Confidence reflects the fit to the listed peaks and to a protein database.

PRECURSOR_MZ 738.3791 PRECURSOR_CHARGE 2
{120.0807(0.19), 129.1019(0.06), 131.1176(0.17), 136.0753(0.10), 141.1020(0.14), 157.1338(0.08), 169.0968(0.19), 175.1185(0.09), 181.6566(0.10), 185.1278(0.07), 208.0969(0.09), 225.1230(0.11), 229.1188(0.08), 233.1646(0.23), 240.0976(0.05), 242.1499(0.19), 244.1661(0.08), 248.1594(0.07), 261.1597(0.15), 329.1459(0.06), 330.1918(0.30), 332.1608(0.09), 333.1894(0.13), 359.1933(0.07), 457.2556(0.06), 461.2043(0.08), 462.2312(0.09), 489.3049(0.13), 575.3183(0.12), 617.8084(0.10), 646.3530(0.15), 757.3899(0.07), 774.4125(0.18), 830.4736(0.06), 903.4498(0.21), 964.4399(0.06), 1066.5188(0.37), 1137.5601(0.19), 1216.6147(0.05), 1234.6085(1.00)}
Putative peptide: LQPAYEQALETGR
Match confidence: secure, 99%
Modifications: none | Chemical formula: C64H102N18O22 | Explained intensity: 65% | Bonds covered: 10 of 12 | Organism: Mycobacterium tuberculosis
Assigned peaks:
{120.0807(0.19) = none, 129.1019(0.06) = none, 131.1176(0.17) = none, 136.0753(0.10) = imm Y, 141.1020(0.14) = internal-PA-CO, 157.1338(0.08) = internal-AL-CO, 169.0968(0.19) = internal-PA, 175.1185(0.09) = y1, 181.6566(0.10) = none, 185.1278(0.07) = internal-AL, 208.0969(0.09) = none, 225.1230(0.11) = b2-NH3, 229.1188(0.08) = none, 233.1646(0.23) = none, 240.0976(0.05) = none, 242.1499(0.19) = b2, 244.1661(0.08) = none, 248.1594(0.07) = none, 261.1597(0.15) = none, 329.1459(0.06) = internal-EQA, 330.1918(0.30) = none, 332.1608(0.09) = internal-PAY, 333.1894(0.13) = y3, 359.1933(0.07) = none, 457.2556(0.06) = none, 461.2043(0.08) = internal-PAYE, 462.2312(0.09) = y4, 489.3049(0.13) = none, 575.3183(0.12) = y5, 617.8084(0.10) = y11++, 646.3530(0.15) = y6, 757.3899(0.07) = y7-NH3, 774.4125(0.18) = y7, 830.4736(0.06) = none, 903.4498(0.21) = y8, 964.4399(0.06) = none, 1066.5188(0.37) = y9, 1137.5601(0.19) = y10, 1216.6147(0.05) = none, 1234.6085(1.00) = y11}

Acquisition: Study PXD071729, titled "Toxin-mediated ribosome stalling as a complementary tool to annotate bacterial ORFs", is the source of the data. The specimen is from Mycobacterium tuberculosis H37Rv. Proteins were cut into peptides with trypsin. Instrument used: Orbitrap Eclipse.